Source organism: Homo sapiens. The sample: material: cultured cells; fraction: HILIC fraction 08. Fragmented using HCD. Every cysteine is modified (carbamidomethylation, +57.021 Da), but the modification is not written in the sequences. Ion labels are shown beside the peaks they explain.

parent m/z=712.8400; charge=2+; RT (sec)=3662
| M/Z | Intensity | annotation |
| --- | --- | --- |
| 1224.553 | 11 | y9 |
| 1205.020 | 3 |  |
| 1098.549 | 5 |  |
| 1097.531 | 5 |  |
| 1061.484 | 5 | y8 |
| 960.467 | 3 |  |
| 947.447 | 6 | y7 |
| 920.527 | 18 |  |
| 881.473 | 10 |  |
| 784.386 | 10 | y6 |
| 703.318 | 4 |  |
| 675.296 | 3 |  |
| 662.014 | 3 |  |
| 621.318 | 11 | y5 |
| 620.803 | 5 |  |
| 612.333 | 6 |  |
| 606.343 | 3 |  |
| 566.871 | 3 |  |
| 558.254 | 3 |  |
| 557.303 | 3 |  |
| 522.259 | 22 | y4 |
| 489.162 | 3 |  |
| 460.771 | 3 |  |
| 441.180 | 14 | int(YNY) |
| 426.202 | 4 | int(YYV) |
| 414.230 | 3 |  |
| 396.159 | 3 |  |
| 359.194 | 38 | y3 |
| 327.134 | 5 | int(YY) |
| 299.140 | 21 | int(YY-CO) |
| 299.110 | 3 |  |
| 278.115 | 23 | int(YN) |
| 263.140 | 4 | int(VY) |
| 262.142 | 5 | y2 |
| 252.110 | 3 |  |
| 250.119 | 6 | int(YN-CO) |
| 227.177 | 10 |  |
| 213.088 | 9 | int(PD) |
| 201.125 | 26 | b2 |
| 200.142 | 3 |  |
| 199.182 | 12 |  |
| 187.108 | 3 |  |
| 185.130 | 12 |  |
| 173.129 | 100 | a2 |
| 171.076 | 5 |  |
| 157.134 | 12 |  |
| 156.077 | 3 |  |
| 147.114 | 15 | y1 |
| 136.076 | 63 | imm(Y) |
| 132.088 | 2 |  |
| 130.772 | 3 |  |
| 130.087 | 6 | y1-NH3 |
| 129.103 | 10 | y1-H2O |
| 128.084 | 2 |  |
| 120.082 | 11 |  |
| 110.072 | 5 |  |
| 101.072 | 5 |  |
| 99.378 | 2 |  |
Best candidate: TVYNYYVYPDK - 99%
Calculated monoisotopic mass: 1423.6660 Da; Share of listed intensity explained: 69%; Protein: Histone acetyltransferase type B catalytic subunit (HAT1, O14929); Residues: 223-233; Organism: Homo sapiens; Observed mass: 1423.665 Da; Residues whose order the peaks leave open: T1-V2